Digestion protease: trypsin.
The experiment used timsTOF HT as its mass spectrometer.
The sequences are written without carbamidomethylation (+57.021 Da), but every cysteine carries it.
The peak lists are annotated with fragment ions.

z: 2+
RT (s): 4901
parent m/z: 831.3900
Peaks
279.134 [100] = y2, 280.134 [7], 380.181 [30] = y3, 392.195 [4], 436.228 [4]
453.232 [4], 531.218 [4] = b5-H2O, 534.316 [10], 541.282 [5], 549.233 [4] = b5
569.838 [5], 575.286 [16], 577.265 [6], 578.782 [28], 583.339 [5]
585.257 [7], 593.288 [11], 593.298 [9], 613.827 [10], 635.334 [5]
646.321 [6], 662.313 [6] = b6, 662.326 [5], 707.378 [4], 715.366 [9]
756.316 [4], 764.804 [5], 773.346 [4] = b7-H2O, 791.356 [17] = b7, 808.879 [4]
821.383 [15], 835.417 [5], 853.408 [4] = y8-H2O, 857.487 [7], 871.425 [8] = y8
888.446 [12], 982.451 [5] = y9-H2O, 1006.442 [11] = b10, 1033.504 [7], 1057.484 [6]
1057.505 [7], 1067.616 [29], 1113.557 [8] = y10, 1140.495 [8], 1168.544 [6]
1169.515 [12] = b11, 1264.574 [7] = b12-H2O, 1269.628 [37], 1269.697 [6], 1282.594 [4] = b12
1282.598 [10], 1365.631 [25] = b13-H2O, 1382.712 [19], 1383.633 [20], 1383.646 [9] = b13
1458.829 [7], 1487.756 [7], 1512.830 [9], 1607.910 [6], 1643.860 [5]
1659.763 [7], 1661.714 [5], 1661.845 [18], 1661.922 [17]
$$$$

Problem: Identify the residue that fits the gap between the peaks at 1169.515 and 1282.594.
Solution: They sit 113.079 apart, and that matches leucine or isoleucine (L/I) (residue mass 113.084).

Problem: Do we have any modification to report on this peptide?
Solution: No reportable modification.

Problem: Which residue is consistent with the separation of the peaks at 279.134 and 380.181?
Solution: Delta = 101.047; match: threonine (T) (residue mass 101.048).

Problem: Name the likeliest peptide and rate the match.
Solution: SQGFELEGTGYLTPY
P(correct): 99%
Other candidates: none close

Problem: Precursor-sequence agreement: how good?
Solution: The calculated value is m/z 831.3883, and the resulting error is +2.0 ppm.